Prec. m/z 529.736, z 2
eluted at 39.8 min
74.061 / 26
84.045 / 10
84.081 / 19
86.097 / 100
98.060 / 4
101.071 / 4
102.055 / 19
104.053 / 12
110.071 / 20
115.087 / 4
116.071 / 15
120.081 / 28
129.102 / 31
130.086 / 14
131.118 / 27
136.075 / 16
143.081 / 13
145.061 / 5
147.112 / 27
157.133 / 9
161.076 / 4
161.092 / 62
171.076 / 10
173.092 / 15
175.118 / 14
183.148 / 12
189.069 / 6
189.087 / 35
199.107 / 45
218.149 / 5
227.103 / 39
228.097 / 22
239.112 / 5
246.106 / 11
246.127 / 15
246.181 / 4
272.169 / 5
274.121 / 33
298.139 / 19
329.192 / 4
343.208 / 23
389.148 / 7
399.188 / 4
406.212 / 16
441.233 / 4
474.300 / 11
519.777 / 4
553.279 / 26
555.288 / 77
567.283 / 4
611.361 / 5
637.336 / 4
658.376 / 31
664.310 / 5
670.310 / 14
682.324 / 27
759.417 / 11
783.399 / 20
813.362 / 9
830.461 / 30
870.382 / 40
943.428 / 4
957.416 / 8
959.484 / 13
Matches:
1. TSGMQ[+0.9840]FC[+57.0215]VK (99%)
Theoretical neutral mass: 1057.4573 Da
Bonds covered: 8 of 8
Species: Homo sapiens
Neutral mass: 1057.457 Da
Peak assignments: 147.112 y1; 246.181 y2; 406.212 y3; 553.279 y4; 682.324 y5; 813.362 y6; 870.382 y7; 957.416 y8; 189.087 b2; 246.106 b3; 129.102 y1-H2O; 130.086 y1-NH3; 171.076 b2-H2O; 228.097 b3-H2O; 74.061 a1; 161.092 a2; 84.081 immonium K-NH3; 104.053 immonium M; 120.081 immonium F

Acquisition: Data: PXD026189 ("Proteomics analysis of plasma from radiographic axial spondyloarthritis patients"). This sample is of Homo sapiens origin. Experimental condition: material: depleted plasma; treatment: adalimumab; clinical group: axial spondyloarthritis, non-responder. Cleavage enzyme: trypsin. Spectra from Q Exactive HF.